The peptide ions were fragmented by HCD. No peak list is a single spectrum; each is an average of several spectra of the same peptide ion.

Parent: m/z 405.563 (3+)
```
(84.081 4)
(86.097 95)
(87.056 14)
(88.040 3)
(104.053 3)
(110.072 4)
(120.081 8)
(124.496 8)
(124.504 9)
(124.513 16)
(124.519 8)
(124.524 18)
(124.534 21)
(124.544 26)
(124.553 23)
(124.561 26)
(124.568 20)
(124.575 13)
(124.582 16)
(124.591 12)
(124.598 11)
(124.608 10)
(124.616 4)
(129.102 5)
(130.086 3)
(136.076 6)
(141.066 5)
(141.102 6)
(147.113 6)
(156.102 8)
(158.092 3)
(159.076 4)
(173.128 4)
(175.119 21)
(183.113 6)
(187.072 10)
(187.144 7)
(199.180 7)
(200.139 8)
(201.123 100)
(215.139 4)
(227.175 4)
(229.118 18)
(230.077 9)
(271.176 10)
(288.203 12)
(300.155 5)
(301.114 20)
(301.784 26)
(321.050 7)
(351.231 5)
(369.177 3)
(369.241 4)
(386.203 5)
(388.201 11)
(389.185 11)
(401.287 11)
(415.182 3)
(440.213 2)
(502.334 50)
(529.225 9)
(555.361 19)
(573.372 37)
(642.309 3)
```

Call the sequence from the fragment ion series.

With a charge of 3+, the precursor at m/z 405.563 amounts to 1213.667 Da as a neutral molecule.

With water plus a proton (19.018) as the starting point, the y ladder from the C-terminus reads:
y1 175.119: +156.101 = R
y2 288.203: +113.084 = L/I
y3 401.287: +113.084 = L/I
y4 502.334: +101.047 = T
y5 573.372: +71.038 = A
The whole peptide (MH+) lies 641.30 above the last y ion, matching a stretch of undetermined residues

b ladder, starting at 1.007 for a proton, read from the N-terminus:
b2 229.118: +228.111 = tentatively D + L/I, or E + V, or M + P, order unknown
b3 300.155: +71.037 = A
b4 415.182: +115.027 = D
b5 529.225: +114.043 = N
b6 642.309: +113.084 = L/I

Sequence with mass gaps: <228.111>ADNLATLLR. Mass does not tell L from I, so L stands for either.

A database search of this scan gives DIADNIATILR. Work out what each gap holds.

The gap of 228.111 is DI, calculated 228.111.
The whole peptide comes to 1213.667 Da, against 1213.667 measured.

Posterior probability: 0.99
Fragment ions:
* 86.097 = imm L/I
* 87.056 = imm N
* 88.040 = a1
* 158.092 = y1-NH3
* 159.076 = internal-AD-CO
* 175.119 = y1
* 187.072 = internal-AD
* 187.144 = internal-TI-CO
* 199.180 = internal-IL-CO
* 201.123 = a2
* 215.139 = internal-TI
* 227.175 = internal-IL
* 229.118 = b2
* 230.077 = internal-DN
* 271.176 = y2-NH3
* 288.203 = y2
* 300.155 = b3
* 301.114 = internal-ADN
* 401.287 = y3
* 415.182 = b4
* 502.334 = y4
* 529.225 = b5
* 555.361 = y5-H2O
* 573.372 = y5
* 642.309 = b6